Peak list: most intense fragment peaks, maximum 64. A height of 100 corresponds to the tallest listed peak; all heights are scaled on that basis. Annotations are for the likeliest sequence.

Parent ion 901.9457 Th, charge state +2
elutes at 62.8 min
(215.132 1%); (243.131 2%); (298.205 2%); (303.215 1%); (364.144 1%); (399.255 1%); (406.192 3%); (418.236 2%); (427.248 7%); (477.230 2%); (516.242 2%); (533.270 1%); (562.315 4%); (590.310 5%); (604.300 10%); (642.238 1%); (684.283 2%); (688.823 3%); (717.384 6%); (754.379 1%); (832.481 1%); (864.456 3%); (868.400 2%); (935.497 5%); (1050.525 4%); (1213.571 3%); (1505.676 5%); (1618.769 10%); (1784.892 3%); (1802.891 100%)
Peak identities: y2 at 303.215, y3 at 418.236, y4 at 533.270, y5 at 604.300, y6 at 717.384, y7 at 864.456, y8 at 935.497, y9 at 1050.525, y10 at 1213.571, y11^2 at 688.823, y12 at 1505.676, y13 at 1618.769, b3 at 298.205, b4 at 427.248, b5 at 590.310, b7 at 868.400, y4-NH3 at 516.242, a4 at 399.255, a5 at 562.315, parent at 1802.891, IEY internal at 406.192
Candidate: ALIEYYDAFIADDRK, confident
Mods: none | Calculated monoisotopic mass: 1801.8887 Da | Error: -6.6 ppm | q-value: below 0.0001 | Observed mass: 1801.877 Da | Order not fixed by the main ion series: A1-L2, R14-K15

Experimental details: The peptides result from digestion with trypsin.